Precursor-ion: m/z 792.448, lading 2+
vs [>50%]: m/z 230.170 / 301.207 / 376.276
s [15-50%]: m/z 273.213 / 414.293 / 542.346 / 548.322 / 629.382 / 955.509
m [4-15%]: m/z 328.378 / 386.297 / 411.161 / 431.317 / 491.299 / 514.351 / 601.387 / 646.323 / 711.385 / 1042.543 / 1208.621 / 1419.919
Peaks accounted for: 230.170: whole tag; 376.276: y1; 301.207: b1; 414.293: b2; 542.346: b3; 955.509: y6; 273.213: a1; 548.322: y3; 629.382: b4; 601.387: a4; 711.385: y4; 1042.543: y7; 386.297: a2; 514.351: a3; 1208.621: b9; 491.299: y2
Proposed peptides:
1. [TMT6plex]-ALQSPFYGDK[TMT6plex] | 99%
Chemical formula: C68[13C]8H116N14[15N]2O20; Cleavages seen: 8 of 9; Measured neutral mass: 1582.881 Da; Order not fixed by the main ion series: P5-F6

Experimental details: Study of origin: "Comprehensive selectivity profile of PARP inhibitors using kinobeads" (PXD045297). Sample species: Homo sapiens. Sample details: material: lysate mix of HEK293, K-562, HepG2 cells and placenta; method: kinobeads pull-down, TMT labelled. Enzyme: trypsin.